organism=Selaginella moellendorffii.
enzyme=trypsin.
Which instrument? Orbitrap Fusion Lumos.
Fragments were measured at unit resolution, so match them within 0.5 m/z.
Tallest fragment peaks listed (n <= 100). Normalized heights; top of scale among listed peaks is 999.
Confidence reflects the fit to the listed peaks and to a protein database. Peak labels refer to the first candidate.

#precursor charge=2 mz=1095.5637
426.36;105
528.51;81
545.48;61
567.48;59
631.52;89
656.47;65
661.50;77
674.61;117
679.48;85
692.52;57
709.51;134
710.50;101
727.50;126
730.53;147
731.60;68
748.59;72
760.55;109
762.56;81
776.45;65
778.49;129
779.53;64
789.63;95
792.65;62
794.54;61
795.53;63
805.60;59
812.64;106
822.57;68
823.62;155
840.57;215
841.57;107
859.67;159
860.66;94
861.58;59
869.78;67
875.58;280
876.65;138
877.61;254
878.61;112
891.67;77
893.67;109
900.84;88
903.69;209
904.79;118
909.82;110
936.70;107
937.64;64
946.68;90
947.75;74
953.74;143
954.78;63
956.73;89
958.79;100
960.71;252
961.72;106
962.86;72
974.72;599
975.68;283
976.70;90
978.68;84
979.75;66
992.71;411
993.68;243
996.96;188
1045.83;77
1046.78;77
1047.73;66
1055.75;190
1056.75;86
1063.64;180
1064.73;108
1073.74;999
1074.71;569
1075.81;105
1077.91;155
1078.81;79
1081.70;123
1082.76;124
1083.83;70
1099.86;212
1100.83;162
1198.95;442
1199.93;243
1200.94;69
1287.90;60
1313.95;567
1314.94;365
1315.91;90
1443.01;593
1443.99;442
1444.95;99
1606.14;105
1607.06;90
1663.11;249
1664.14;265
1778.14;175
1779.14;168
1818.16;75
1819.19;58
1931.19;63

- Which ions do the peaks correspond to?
  545.48,y5
674.61,y6 +E
789.63,y7 +D
903.69,y8 +N
1099.86,y10 +PV
1198.95,y11 +V
1313.95,y12 +D
1443.01,y13 +E
1606.14,y14 +Y
1663.11,y15 +G
1778.14,y16 +D
996.96,y18++ +TI
528.51,b5
748.59,b7 +GY
877.61,b8 +E
992.71,b9 +D
1287.90,b12 +VPV
1818.16,b17
1931.19,b18 +L
1082.76,y10-NH3
567.48,b6-H2O
730.53,b7-H2O
859.67,b8-H2O
974.72,b9-H2O
1073.74,b10-H2O
860.66,b8-H2O M+1
878.61,b8 M+1
904.79,y8 M+1
975.68,b9-H2O M+1
993.68,b9 M+1
1074.71,b10-H2O M+1
1083.83,y10-NH3 M+1
1100.83,y10 M+1
1199.93,y11 M+1
1314.94,y12 M+1
1443.99,y13 M+1
1607.06,y14 M+1
1664.14,y15 M+1
1779.14,y16 M+1
1819.19,b17 M+1

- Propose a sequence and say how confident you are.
  VVTIDGYEDVPVNDETALLK
Reliability: 99%

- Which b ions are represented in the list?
  b5, b7, b8, b9, b12, b17 and b18.